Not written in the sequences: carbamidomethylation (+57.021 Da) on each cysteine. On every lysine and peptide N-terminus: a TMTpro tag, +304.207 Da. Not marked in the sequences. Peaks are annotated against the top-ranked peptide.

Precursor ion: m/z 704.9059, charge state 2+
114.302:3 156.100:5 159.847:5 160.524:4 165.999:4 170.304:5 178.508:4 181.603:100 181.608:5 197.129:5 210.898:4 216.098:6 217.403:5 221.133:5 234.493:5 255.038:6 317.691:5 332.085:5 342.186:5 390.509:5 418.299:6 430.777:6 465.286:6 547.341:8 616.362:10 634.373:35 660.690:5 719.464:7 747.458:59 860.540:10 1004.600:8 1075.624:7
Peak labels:
216.10 SGA internal
418.30 b1
547.34 b2
616.36 b3-H2O
634.37 b3
719.46 a4
747.46 b4
860.54 b5
1004.60 b7
1075.62 b8
Best hit: LESIISGAALM - 99%
Formula: C56[13C]7H110N12[15N]2O19S
Theoretical neutral mass: 1407.7968 Da
Explained intensity: 44%
Bond coverage: 7 of 10
Measured neutral mass: 1407.797 Da
Peptide ends: one end was not made by the enzyme

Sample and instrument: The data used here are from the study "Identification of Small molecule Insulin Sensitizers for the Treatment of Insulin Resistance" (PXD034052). Source species: Mus musculus. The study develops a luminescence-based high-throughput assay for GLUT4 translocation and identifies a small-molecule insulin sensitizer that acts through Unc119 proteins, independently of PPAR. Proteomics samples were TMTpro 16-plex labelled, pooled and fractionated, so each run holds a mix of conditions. Recorded for this sample: multiplex: pooled TMTpro-16plex channels of mixed experimental conditions. Digestion enzyme: trypsin. The mass spectrometer used was Orbitrap Eclipse, with HCD as the fragmentation method.